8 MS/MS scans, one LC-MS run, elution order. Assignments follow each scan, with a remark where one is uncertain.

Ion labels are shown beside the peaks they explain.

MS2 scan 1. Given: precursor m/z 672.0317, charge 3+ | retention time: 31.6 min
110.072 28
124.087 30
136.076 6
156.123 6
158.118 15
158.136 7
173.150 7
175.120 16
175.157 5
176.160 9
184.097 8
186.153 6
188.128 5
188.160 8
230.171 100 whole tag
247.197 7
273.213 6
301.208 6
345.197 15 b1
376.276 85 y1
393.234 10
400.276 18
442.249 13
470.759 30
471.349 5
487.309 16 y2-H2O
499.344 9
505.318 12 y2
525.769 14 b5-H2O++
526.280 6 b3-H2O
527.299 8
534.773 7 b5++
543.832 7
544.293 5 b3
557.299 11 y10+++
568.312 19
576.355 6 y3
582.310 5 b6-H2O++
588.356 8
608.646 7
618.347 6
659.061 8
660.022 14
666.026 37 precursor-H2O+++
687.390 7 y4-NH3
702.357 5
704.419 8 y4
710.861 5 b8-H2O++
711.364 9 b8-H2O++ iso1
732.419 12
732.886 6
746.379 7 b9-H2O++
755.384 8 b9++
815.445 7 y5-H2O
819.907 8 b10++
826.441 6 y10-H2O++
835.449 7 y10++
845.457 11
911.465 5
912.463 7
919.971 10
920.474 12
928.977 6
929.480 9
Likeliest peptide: (tmt)-DAQEK(tmt)LEQAEK(tmt) with a calcium ion in place of two protons (+37.947 Da) (unlocalised) - 90%

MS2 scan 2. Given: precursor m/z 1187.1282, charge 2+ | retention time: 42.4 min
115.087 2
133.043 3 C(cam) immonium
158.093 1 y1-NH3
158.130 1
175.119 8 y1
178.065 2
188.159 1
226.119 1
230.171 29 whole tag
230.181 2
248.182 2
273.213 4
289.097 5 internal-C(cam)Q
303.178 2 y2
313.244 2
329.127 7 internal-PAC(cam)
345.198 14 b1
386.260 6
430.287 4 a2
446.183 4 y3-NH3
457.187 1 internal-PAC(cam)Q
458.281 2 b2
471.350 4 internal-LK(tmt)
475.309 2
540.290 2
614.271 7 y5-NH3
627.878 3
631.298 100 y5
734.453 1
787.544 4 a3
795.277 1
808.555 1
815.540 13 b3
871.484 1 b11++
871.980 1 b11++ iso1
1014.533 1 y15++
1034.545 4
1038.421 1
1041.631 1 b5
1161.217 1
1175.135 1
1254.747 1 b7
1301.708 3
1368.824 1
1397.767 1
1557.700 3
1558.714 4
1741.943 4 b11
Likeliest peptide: (tmt)-DLK(tmt)PENVLVC(cam)DPAC(cam)QR selected as M+1 - 99%
PTMs: a TMT 6/10/11-plex tag on the N-terminus, a TMT 6/10/11-plex tag on K3, carbamidomethylation on C10 and carbamidomethylation on C14; Matched intensity: 80%; Bond coverage: 8 of 15; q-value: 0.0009; Stretches of unproven order: P4-E5, N6-V7, L8-D11, P12-C14

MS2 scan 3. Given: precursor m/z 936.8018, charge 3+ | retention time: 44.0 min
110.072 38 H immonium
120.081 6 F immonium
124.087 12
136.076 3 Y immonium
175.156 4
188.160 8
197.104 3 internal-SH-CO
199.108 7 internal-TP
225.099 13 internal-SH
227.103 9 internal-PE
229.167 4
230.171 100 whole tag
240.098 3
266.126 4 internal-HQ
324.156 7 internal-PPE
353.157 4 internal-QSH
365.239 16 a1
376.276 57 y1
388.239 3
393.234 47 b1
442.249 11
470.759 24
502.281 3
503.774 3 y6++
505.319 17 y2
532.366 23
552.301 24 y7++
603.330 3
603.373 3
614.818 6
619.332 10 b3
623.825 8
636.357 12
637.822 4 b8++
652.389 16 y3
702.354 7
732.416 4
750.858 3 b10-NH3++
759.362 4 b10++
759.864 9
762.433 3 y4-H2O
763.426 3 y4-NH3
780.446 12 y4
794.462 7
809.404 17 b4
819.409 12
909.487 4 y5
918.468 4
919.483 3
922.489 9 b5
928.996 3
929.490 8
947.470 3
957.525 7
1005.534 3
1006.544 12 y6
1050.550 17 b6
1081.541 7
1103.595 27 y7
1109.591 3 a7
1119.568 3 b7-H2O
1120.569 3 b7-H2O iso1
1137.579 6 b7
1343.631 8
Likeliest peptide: (tmt)-YPEW(kyn)LQSHQDSTPPEQFEK(tmt) - 90%
PTMs: a TMT 6/10/11-plex tag on the N-terminus, oxidation to kynurenine on W4 and a TMT 6/10/11-plex tag on K19; Matched intensity: 71%; Bond coverage: 15 of 18; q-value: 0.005; Stretches of unproven order: P2-E3, Q9-D10, S11-T12

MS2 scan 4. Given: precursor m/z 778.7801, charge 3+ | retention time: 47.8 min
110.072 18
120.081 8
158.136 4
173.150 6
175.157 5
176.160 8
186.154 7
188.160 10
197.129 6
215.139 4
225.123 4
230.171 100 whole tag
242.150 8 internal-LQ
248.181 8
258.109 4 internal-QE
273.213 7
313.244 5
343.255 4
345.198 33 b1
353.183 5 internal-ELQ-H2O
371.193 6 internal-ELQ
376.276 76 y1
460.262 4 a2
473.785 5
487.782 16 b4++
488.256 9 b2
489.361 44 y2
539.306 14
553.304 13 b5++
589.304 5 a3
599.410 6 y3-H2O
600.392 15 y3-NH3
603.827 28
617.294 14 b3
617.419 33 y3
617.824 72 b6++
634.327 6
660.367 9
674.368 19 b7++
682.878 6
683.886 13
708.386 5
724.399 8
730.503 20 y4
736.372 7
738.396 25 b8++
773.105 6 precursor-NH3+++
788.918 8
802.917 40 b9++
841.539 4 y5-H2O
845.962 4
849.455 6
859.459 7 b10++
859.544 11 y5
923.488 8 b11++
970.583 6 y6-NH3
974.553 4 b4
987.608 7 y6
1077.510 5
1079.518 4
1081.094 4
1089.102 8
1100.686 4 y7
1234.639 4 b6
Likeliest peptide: (tmt)-DE(me)EK(tmt)MELQEIQLK(tmt) - 45% or (tmt)-DE(me)EK(tmt)MEIQEIQLK(tmt) - 45%
Leucine and isoleucine cannot be told apart here.

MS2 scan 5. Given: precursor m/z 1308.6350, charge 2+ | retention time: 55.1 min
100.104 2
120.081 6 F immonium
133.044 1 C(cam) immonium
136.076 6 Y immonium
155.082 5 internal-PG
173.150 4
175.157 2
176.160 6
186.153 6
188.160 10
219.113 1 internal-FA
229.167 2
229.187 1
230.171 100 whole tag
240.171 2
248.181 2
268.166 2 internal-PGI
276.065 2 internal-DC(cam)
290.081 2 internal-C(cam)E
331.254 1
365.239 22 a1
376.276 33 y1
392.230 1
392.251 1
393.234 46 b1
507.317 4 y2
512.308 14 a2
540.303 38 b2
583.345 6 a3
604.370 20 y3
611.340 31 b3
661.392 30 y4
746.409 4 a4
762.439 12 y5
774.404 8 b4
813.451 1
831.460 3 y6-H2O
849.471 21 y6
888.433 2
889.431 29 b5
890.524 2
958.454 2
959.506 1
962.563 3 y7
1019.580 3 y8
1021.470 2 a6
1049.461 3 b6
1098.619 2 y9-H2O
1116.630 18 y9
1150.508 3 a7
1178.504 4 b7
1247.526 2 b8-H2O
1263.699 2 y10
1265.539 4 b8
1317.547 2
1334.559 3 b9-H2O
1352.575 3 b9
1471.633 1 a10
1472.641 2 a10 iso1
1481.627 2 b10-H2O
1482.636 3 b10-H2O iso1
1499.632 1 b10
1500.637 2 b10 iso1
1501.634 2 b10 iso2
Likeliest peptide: (tmt)-YFAYDC(cam)ESSFPGISTGPMK(tmt) selected as M+1 - 99%
PTMs: a TMT 6/10/11-plex tag on the N-terminus, carbamidomethylation on C6 and a TMT 6/10/11-plex tag on K19; Matched intensity: 91%; Bond coverage: 18 of 18; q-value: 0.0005; Stretches of unproven order: none

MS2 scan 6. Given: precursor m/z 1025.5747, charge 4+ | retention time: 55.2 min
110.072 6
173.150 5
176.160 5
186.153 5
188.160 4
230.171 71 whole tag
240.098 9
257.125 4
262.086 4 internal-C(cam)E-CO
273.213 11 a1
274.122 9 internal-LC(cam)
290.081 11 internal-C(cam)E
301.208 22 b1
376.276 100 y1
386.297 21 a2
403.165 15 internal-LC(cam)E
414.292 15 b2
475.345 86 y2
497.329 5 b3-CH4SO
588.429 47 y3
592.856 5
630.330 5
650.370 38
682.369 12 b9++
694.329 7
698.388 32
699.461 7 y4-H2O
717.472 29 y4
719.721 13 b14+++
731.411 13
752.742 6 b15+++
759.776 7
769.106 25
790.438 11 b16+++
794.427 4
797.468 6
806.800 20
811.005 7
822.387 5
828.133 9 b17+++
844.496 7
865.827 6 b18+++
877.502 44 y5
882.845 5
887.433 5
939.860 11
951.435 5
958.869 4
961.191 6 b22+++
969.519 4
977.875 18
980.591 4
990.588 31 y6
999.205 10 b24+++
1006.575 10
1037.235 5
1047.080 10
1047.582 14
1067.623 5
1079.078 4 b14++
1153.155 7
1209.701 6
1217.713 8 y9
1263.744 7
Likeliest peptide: (tmt)-AIM(ox)GSGK(tmt)EDYTGK(tmt)DVLILGGGDGGILC(cam)EIVK(tmt) selected as M+1 - 99%
PTMs: a TMT 6/10/11-plex tag on the N-terminus, oxidation on M3, a TMT 6/10/11-plex tag on K7, a TMT 6/10/11-plex tag on K13, carbamidomethylation on C27 and a TMT 6/10/11-plex tag on K31; Matched intensity: 65%; Bond coverage: 16 of 30; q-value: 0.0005; Stretches of unproven order: M3-D9, Y10-D14, G19-D22

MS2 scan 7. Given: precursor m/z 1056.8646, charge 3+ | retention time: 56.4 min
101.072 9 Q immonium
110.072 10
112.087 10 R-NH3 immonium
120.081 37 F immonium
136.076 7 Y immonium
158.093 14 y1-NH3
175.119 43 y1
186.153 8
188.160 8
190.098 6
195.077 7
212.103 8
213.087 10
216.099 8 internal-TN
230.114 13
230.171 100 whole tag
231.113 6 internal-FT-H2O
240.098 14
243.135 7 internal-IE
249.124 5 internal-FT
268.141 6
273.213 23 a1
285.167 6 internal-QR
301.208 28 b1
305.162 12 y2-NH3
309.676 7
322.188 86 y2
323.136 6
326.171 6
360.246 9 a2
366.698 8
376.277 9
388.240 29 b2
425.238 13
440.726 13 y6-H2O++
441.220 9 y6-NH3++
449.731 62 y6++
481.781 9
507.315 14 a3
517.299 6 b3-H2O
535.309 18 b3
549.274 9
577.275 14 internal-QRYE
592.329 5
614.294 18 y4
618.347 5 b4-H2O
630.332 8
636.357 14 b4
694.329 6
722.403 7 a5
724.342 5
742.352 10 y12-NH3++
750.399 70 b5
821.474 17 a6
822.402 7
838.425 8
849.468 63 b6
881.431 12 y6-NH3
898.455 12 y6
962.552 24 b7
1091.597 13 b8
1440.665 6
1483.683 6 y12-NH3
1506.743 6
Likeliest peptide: (tmt)-ASFTNVIETQ(deam)FTVSGLTEDQRYEFR - 50% or (tmt)-ASFTNVIETQFTVSGLTEDQRYEFR selected as M+1 - 45%
The 1 Da shift has two readings: isotope or deamidation.

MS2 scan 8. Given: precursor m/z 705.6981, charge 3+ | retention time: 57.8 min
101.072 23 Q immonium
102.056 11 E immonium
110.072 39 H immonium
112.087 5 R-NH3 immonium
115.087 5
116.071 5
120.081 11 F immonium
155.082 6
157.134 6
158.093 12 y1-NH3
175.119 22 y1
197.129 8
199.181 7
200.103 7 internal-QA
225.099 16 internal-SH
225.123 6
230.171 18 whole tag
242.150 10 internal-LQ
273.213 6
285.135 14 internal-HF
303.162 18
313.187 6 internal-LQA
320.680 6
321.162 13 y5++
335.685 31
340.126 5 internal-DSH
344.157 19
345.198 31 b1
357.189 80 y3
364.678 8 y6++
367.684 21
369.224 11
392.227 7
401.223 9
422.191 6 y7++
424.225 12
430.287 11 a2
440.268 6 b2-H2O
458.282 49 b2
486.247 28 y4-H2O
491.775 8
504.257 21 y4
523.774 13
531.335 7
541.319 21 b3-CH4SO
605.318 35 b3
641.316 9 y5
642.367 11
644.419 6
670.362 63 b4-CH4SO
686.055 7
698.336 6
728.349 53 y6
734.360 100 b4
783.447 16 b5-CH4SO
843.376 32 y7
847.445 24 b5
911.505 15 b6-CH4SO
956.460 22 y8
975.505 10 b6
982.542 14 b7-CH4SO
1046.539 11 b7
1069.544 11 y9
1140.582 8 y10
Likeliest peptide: (tmt)-DLM(ox)ELQALIDSHFE(-h2o)AR - 85%
PTMs: a TMT 6/10/11-plex tag on the N-terminus, oxidation on M3 and dehydration on E14; Matched intensity: 79%; Bond coverage: 14 of 15; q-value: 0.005; Stretches of unproven order: E14-A15

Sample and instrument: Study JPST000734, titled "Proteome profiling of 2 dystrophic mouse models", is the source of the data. Sample organism: Mus musculus. The sample: strain: C57BL/6 background; material: tibialis anterior muscle; health: mixed: healthy and Duchenne muscular dystrophy models; multiplexed genotypes: wild type, mdx, mdx52 (3 mice each); fraction: IEF fraction 43. Cleaved with trypsin. Run on Q Exactive, fragmented with HCD.